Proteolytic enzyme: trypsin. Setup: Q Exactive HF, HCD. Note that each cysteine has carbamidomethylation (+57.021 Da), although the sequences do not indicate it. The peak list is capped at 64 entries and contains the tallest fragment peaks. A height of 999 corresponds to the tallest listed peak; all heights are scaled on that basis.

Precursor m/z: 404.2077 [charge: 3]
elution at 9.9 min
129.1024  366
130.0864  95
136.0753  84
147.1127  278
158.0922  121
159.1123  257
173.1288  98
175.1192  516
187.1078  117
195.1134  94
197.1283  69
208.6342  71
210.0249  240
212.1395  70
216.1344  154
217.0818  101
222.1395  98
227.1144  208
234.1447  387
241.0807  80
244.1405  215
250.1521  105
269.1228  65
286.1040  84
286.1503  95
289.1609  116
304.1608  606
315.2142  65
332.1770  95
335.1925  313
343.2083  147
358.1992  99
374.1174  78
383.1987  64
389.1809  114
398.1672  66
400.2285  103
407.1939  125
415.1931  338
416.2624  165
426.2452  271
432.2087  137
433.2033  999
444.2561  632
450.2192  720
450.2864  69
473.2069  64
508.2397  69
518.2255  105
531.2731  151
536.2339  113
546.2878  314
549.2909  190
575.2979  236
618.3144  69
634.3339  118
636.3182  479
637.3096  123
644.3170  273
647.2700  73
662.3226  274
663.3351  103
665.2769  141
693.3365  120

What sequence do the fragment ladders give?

The 3+ precursor ion, m/z 404.2077, has neutral mass 1209.601 Da.

Here is the y series, read from the C-terminus and starting from water plus a proton (19.018):
y1 147.1127: +128.0949 = K
y2 234.1447: +87.0320 = S
y3 335.1925: +101.0478 = T
y4 450.2192: +115.0267 = D
y5 549.2909: +99.0717 = V
y6 636.3182: +87.0273 = S
Going from the last y ion to the whole peptide (MH+): 574.29 = a gap (residues unknown)

b series, read from the N-terminus, starting from a proton (1.007):
b2 244.1405: +243.1332 = a gap, perhaps D + K, or R + S
b3 343.2083: +99.0678 = V
b4 444.2561: +101.0478 = T
b5 575.2979: +131.0418 = M
b6 662.3226: +87.0247 = S

The steps fix [243.1332 Da]VTMSVDTSK, where a mass stands for residues that they leave open.

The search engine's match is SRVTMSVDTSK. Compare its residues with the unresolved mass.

243.1332 Da is SR, whose residues add up to 243.133.
Its calculated mass is 1209.602 Da, and the precursor gives 1209.601.

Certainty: 99%
Explained peaks: 147.1127 [y(1)+] | 234.1447 [y(2)+] | 335.1925 [y(3)+] | 450.2192 [y(4)+] | 549.2909 [y(5)+] | 636.3182 [y(6)+] | 244.1405 [b(2)+] | 343.2083 [b(3)+] | 444.2561 [b(4)+] | 575.2979 [b(5)+] | 662.3226 [b(6)+] | 129.1024 [y(1)-H2O+] | 130.0864 [y(1)-NH3+] | 216.1344 [y(2)-H2O+] | 432.2087 [y(4)-H2O+] | 531.2731 [y(5)-H2O+] | 618.3144 [y(6)-H2O+] | 227.1144 [b(2)-NH3+] | 426.2452 [b(4)-H2O+] | 644.3170 [b(6)-H2O+] | 315.2142 [a(3)+] | 416.2624 [a(4)+] | 634.3339 [a(6)+] | 159.1123 [SV-CO internal] | 187.1078 [SV internal] | 217.0818 [DT internal]
Likely also present: KYDEELEER, charge 3, m/z 404.19; its peaks: 175.1192 [y(1)+] | 304.1608 [y(2)+] | 407.1939 [b(3)+] | 433.2033 [y(3)+] | 536.2339 [b(4)+] | 546.2878 [y(4)+] | 665.2769 [b(5)+]